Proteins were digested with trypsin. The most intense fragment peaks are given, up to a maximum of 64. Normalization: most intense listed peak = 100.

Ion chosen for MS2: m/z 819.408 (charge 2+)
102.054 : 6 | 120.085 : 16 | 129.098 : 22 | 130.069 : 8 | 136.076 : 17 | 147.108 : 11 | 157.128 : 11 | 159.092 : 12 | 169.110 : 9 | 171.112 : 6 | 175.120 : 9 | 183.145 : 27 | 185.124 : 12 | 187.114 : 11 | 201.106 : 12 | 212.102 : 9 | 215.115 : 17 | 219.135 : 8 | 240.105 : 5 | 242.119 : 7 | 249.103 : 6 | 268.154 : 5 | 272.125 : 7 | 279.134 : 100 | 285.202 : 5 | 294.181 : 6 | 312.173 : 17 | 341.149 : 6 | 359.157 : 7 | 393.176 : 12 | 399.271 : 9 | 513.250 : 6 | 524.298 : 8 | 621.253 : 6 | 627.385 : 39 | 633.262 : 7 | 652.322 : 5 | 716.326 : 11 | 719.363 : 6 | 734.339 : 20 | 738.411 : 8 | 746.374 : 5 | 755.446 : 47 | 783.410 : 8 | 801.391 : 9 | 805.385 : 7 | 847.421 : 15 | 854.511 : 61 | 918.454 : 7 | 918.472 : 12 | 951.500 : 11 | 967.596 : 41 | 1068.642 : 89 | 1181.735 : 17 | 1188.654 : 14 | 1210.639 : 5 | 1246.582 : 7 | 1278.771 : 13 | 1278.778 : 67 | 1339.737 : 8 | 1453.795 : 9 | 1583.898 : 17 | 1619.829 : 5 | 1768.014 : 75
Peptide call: TM(ox)AETALIAEQAIPY (0.80) / something unlisted (0.20)
Measured neutral mass: 1636.801 Da
Fragment ions: 279.134 y2; 621.253 b6; 734.339 b7; 847.421 b8; 918.454 b9; 1246.582 b12; 716.326 b7-H2O; 102.054 E immonium; 136.076 Y immonium